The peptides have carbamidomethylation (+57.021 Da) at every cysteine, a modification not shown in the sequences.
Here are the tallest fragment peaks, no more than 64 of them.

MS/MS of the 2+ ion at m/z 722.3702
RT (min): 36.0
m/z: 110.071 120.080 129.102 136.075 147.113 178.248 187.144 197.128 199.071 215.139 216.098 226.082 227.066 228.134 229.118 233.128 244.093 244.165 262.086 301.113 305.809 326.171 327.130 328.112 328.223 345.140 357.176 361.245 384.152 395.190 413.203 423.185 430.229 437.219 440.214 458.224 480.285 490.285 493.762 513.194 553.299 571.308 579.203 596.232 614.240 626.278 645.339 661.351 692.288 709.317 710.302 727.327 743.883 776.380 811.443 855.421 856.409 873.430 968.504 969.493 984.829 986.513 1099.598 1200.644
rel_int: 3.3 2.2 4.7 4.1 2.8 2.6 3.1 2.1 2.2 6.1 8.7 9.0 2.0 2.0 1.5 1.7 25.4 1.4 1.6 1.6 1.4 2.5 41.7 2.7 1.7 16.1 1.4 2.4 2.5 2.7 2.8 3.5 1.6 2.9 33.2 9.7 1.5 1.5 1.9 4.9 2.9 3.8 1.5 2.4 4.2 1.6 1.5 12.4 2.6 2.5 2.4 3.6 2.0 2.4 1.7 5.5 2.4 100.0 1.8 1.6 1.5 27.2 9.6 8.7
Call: NETIIPDGNETLK
Confidence: 0.99
Runners-up: none
Chemical formula: C61H102N16O24; Theoretical neutral mass: 1442.7253 Da; Precursor mass error: +0.4 ppm; Explained intensity: 86%; Observed mass: 1442.726 Da; Order not fixed by the main ion series: N1-E2, G8-N9, T11-L12
Assignments: 147.113 -> y(1)+ | 361.245 -> y(3)+ | 490.285 -> y(4)+ | 661.351 -> y(6)+ | 776.380 -> y(7)+ | 873.430 -> y(8)+ | 437.219 -> y(8)++ | 986.513 -> y(9)+ | 493.762 -> y(9)++ | 1099.598 -> y(10)+ | 1200.644 -> y(11)+ | 244.093 -> b(2)+ | 345.140 -> b(3)+ | 458.224 -> b(4)+ | 571.308 -> b(5)+ | 129.102 -> y(1)-H2O+ | 855.421 -> y(8)-H2O+ | 856.409 -> y(8)-NH3+ | 968.504 -> y(9)-H2O+ | 969.493 -> y(9)-NH3+ | 226.082 -> b(2)-H2O+ | 227.066 -> b(2)-NH3+ | 327.130 -> b(3)-H2O+ | 328.112 -> b(3)-NH3+ | 440.214 -> b(4)-H2O+ | 553.299 -> b(5)-H2O+ | 216.098 -> a(2)+ | 430.229 -> a(4)+ | 187.144 -> int TI-CO | 197.128 -> int TI-H2O | 215.139 -> int TI | 301.113 -> int GNE | 326.171 -> int IPD | 328.223 -> int TII | 384.152 -> int PDGN | 513.194 -> int PDGNE | 614.240 -> int PDGNET

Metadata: Sample species: Prevotella intermedia ATCC 25611 = DSM 20706. Recorded for this sample: strain: ATCC 25611. Protease for the digest: trypsin. For these measurements the instrument was Orbitrap Fusion Lumos.